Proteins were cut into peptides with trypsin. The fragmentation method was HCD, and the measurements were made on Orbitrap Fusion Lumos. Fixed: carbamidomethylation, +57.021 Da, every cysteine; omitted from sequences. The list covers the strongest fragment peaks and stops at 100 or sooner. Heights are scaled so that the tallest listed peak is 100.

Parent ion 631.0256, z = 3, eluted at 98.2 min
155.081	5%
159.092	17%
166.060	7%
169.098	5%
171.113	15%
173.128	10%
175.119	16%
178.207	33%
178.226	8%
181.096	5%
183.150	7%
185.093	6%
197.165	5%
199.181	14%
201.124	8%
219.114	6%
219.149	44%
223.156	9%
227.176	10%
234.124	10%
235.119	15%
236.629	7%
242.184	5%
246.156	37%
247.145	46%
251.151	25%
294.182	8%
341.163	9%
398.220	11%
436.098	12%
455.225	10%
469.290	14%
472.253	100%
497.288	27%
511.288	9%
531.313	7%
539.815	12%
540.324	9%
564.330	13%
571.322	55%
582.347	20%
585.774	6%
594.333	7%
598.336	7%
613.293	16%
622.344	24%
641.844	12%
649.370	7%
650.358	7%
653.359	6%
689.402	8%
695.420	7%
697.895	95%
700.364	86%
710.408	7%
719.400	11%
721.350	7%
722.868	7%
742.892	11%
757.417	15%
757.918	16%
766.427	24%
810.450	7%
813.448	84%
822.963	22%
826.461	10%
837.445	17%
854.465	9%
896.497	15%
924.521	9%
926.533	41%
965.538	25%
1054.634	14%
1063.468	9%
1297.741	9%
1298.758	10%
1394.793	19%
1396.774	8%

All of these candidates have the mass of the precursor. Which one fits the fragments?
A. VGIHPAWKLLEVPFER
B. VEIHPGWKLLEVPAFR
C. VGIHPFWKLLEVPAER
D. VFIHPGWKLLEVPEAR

Option D. Count of matched b and y ions: 2 for A, 2 for B, 13 for C and 23 for D.

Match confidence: 0.99
Peaks accounted for: {"175.12": "y1", "246.16": "y2", "472.25": "y4", "236.63": "y4++", "571.32": "y5", "700.36": "y6", "813.45": "y7", "926.53": "y8", "1054.63": "y9", "1297.74": "y11", "649.37": "y11++", "1394.79": "y12", "697.90": "y12++", "766.43": "y13++", "511.29": "y13+++", "822.96": "y14++", "896.50": "y15++", "247.15": "b2", "497.29": "b4", "594.33": "b5", "837.45": "b7", "965.54": "b8", "539.82": "b9++", "710.41": "b12++", "455.23": "y4-NH3", "398.22": "y7-H2O++", "757.42": "y13-H2O++", "757.92": "y13-NH3++", "219.15": "a2", "469.29": "a4", "155.08": "int(PG)", "199.18": "int(LL-CO)", "223.16": "int(IH-CO)", "227.18": "int(LL)", "235.12": "int(HP)", "251.15": "int(IH)", "341.16": "int(PGW)", "159.09": "W immonium"}